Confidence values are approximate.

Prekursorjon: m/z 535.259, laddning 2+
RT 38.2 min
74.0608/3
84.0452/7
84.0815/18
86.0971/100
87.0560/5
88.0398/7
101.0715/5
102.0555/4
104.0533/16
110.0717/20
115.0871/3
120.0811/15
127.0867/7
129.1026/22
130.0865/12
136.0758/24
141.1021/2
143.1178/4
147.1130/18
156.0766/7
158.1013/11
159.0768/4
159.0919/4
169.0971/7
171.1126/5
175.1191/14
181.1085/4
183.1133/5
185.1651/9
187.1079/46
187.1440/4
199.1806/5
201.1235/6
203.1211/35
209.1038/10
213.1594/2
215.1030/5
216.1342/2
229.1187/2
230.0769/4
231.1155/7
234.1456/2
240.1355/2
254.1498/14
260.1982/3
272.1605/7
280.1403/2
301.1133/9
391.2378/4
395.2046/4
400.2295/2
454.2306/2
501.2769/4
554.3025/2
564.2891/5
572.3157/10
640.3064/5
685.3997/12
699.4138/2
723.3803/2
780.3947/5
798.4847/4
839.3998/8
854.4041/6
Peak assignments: y1 = 147.1130, y2 = 234.1456, y4 = 454.2306, y5 = 640.3064, y7 = 839.3998, b2 = 231.1155, y1-H2O = 129.1026, y1-NH3 = 130.0865, y2-H2O = 216.1342, a2 = 203.1211, imm Q-NH3 = 84.0452, imm K-NH3 = 84.0815, imm Q = 101.0715, imm M = 104.0533, imm Y = 136.0758, imm W = 159.0919
Call: MVAQWGYSK (prob. 90%)
Modified residues: none | Calculated mass: 1068.5063 Da | Bonds covered: 5 of 8 | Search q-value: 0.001 | Protein: Peptidase M41 domain-containing protein (PANT1444_LOCUS16441, A0A6T7TIZ0) | Precursor neutral mass: 1068.503 Da
Looks chimeric with: GTIIIATPQR, 2+, precursor 535.32. Ions: b2 = 159.0768, y1 = 175.1191, b3 = 272.1605, y3 = 400.2295, y4 = 501.2769, y5 = 572.3157, y6 = 685.3997, y7 = 798.4847

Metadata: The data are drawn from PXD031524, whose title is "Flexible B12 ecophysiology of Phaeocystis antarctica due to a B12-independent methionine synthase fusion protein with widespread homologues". The sample originates from Phaeocystis antarctica. Protease used: trypsin. Data were collected on Q Exactive.